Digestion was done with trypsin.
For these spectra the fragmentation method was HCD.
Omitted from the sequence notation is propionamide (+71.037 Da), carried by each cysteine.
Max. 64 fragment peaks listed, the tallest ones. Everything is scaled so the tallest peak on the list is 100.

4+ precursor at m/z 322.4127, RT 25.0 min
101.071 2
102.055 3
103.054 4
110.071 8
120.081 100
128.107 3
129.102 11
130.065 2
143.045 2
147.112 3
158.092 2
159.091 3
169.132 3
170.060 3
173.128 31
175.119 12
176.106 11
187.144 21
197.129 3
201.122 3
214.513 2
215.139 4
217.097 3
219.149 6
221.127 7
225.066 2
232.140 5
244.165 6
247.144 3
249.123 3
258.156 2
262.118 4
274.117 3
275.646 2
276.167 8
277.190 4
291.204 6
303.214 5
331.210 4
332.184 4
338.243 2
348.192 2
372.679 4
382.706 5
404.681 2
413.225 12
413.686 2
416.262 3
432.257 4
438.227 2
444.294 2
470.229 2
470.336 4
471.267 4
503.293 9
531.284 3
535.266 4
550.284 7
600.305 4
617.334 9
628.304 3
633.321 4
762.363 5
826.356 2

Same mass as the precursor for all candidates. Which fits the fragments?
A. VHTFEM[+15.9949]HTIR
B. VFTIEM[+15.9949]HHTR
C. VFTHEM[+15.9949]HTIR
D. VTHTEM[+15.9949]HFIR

The answer is B. Matches (b and y ions) = 2 for A, 10 for B, 5 for C and 2 for D.

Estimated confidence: 0.99
Peak assignments: 102.055 is E immonium, 110.071 is H immonium, 120.081 is F immonium, 158.092 is y1-NH3, 175.119 is y1, 187.144 is int. TI-CO, 197.129 is int. TI-H2O, 215.139 is int. TI, 219.149 is a2, 221.127 is int. FT-CO, 247.144 is b2, 249.123 is int. FT, 258.156 is y2-H2O, 275.646 is y4 2+, 276.167 is y2, 348.192 is b3, 404.681 is y6-H2O 2+, 413.225 is y3, 413.686 is y6 2+, 438.227 is y7-CH4SO 2+, 470.229 is y7 2+, 550.284 is y4, 633.321 is y5-CH4SO, 762.363 is y6-CH4SO, 826.356 is y6